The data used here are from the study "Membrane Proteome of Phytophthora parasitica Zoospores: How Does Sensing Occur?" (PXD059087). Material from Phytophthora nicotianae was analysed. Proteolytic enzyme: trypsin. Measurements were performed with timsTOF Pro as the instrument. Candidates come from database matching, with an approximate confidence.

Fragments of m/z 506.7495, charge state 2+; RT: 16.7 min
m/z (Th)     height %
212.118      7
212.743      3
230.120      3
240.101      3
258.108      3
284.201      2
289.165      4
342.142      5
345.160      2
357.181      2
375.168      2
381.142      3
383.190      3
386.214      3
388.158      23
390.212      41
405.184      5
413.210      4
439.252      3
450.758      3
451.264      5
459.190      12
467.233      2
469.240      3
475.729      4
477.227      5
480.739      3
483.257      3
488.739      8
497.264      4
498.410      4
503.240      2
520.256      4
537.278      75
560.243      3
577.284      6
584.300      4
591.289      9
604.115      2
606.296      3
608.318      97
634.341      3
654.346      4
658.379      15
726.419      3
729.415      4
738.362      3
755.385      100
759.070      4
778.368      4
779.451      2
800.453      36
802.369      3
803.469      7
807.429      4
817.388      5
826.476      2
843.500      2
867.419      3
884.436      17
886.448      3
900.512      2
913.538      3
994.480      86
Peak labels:
y2 +NR: 289.165
y3 +T: 390.212
y4 +F: 537.278
y5 +A: 608.318
y6 +F: 755.385
y7 +E: 884.436
b2 +QE: 258.108
b3 +F: 405.184
y4-NH3: 520.256
y5-NH3: 591.289
y6-NH3: 738.362
y7-NH3: 867.419
b2-H2O: 240.101
b3-NH3: 388.158
b4-NH3: 459.190
int FAFT: 467.233
Candidate: QEFAFTNR (99%)
PTMs: none
Molecular formula: C45H65N13O14
Precursor error: +7.0 ppm
Bonds covered: 6 of 7
Order not shown by the fragments: N7-R8